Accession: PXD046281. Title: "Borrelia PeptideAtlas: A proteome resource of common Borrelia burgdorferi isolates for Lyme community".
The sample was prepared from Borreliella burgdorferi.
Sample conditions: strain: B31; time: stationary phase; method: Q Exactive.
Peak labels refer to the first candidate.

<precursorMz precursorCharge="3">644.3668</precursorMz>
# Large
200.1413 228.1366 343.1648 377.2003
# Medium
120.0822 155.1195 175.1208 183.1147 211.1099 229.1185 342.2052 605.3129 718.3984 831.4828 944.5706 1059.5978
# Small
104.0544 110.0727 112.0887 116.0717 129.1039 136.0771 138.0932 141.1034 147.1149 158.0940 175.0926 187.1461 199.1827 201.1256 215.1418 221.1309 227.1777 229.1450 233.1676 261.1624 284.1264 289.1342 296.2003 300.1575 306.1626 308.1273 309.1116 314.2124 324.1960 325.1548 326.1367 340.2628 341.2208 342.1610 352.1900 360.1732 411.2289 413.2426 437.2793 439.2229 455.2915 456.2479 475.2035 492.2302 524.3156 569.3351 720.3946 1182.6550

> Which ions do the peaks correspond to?
ion	m/z
y1 +K	147.1149
y4 +TN[+0.9840]E	492.2302
y5 +I	605.3129
y6 +I	718.3984
y7 +L	831.4828
y8 +L	944.5706
b2 +IS	201.1256
b3 +L	314.2124
y1-H2O	129.1039
y4-NH3	475.2035
b2-H2O	183.1147
b3-H2O	296.2003
internal LLI	340.2628
imm F	120.0822
imm Y	136.0771

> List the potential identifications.
1) ISLISYYFLLIITN[+0.9840]EK - 95%

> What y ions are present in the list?
y1, y4, y5, y6, y7 and y8.

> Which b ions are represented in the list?
b2 and b3.

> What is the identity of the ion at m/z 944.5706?
The peak at m/z 944.5706 is the ion y8, which here means the last 8 residues (LLIITNEK), charge 1+.